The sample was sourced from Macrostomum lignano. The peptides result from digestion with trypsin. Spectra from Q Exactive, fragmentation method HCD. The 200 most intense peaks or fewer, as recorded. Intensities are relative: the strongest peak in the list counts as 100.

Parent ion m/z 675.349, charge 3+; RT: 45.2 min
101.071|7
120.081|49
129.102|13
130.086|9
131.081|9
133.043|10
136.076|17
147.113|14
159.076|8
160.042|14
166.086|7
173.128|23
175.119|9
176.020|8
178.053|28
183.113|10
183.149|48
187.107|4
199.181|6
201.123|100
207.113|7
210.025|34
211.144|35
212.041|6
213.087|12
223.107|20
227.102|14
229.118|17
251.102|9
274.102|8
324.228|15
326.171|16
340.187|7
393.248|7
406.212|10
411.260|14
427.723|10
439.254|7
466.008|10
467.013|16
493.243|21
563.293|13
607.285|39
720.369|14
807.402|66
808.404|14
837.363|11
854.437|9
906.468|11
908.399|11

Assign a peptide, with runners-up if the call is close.
DLPILSFSGSTVSINSC[Carbamidomethyl]VK
Assignment confidence: 0.99

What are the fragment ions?
147.113,y(1) +K
406.212,y(3) +C[Carbamidomethyl]V
493.243,y(4) +S
607.285,y(5) +N
720.369,y(6) +I
807.402,y(7) +S
906.468,y(8) +V
229.118,b(2) +DL
326.171,b(3) +P
439.254,b(4) +I
129.102,y(1)-H2O
130.086,y(1)-NH3
201.123,a(2)
411.260,a(4)
183.149,int(LP-CO)
187.107,int(VS)
211.144,int(LP)
324.228,int(LPI)
120.081,imm F
133.043,imm C(cam)
808.404,y(7) 13C

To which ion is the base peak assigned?
m/z 201.123 is due to a(2), that is, the first 2 residues (DL), charge 1+, minus CO.

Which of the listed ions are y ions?
y1, y3, y4, y5, y6, y7 and y8.